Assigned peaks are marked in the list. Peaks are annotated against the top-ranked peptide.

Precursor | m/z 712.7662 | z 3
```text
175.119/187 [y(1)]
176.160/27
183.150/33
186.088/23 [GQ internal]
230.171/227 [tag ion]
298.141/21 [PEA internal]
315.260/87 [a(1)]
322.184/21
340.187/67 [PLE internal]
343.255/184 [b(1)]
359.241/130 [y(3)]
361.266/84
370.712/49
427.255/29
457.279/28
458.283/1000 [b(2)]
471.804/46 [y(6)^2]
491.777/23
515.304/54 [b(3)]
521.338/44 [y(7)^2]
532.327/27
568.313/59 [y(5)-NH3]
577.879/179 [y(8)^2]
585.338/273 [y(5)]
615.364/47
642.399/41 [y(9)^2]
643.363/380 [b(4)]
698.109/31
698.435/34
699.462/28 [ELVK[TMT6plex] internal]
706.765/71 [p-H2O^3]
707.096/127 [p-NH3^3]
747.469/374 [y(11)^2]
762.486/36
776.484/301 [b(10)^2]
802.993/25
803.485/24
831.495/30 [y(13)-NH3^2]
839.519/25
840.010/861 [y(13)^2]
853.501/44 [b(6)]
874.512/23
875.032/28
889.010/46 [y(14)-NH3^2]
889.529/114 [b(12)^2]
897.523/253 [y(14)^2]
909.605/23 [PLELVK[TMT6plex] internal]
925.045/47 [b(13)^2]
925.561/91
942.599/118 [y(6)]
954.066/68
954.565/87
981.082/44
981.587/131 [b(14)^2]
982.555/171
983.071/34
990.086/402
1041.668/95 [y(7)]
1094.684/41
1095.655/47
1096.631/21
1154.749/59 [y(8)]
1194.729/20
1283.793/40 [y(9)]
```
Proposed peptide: [TMT6plex]-LN[Deamidated]GQPLELVK[TMT6plex]PEALR
ID confidence: 99%
Precursor mass error: +2.2 ppm
Bond coverage: 12 of 14
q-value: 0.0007
Neutral mass: 2135.277 Da
Residues the ladder does not order: P5-L6, P11-E12

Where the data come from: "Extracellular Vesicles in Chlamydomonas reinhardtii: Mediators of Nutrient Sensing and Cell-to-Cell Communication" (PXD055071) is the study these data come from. Sample: Chlamydomonas reinhardtii. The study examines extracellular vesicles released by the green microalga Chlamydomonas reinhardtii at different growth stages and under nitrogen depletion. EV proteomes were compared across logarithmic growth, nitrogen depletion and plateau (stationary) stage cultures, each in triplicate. Experimental condition: material: extracellular vesicles from culture medium. Enzyme used for proteolysis: trypsin. Acquisition details: instrument Orbitrap Fusion, fragmentation HCD.